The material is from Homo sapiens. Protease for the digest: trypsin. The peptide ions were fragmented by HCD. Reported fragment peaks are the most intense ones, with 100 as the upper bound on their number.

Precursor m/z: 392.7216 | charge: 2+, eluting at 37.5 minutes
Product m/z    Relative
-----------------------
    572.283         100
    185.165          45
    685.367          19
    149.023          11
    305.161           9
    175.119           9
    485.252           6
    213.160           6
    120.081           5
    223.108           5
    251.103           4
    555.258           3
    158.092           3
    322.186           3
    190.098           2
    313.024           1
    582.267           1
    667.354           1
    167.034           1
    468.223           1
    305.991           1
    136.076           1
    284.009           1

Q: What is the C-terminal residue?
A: It is arginine (R).

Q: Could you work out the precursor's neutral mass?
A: Applying (m/z − 1.00728) × 2 yields 783.429 Da.

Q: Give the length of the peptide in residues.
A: 6 amino acid residues.

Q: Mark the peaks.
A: 175.12 -> y1, 322.19 -> y2, 485.25 -> y3, 572.28 -> y4, 685.37 -> y5, 213.16 -> b2, 158.09 -> y1-NH3, 305.16 -> y2-NH3, 468.22 -> y3-NH3, 555.26 -> y4-NH3, 667.35 -> y5-H2O, 185.17 -> a2, 223.11 -> int(SY-CO), 251.10 -> int(SY), 120.08 -> immonium F, 136.08 -> immonium Y

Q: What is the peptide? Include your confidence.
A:
1. VISYFR, 95%
2. VLSYFR, 5%

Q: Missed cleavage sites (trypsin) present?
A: No site was missed.